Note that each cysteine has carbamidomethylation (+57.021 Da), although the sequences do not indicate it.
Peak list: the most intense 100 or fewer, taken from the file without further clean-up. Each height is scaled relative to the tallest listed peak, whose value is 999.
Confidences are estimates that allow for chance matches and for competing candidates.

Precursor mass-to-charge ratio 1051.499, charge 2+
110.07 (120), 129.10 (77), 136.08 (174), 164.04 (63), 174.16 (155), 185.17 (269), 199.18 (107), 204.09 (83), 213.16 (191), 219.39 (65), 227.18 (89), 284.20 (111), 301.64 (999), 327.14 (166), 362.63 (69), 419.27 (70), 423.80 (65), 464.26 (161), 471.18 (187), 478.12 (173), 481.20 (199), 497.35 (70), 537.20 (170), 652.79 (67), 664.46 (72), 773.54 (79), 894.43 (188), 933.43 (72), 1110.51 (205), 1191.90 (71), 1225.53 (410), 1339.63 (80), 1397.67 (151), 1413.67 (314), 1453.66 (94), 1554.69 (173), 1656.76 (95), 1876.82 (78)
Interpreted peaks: 464.26 (y4); 894.43 (y8); 1110.51 (y10 +SE); 1225.53 (y11 +D); 1453.66 (y13 +DL); 1554.69 (y14 +T); 227.18 (b2 +IL); 284.20 (b3 +G); 199.18 (a2); 136.08 (imm(Y))
Peptide call: ILGYTTDLDSETVDDAFAR
Certainty: good
Modifications: none | Elemental formula: C91H140N22O35 | Calculated mass: 2100.9851 Da | Explained intensity: 29% | Backbone bonds with an ion: 8 of 18 | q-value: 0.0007 | Measured neutral mass: 2100.983 Da

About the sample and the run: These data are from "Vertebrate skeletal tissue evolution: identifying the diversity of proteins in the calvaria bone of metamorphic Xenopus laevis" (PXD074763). The material is from Xenopus laevis. Conditions of this sample: material: calvaria bone (frontoparietal); time: stage NF60 (metamorphic tadpole). Protease used: trypsin. Instrument | Q Exactive HF-X. Fragments with a clear isotope pattern were recalculated as singly charged ions.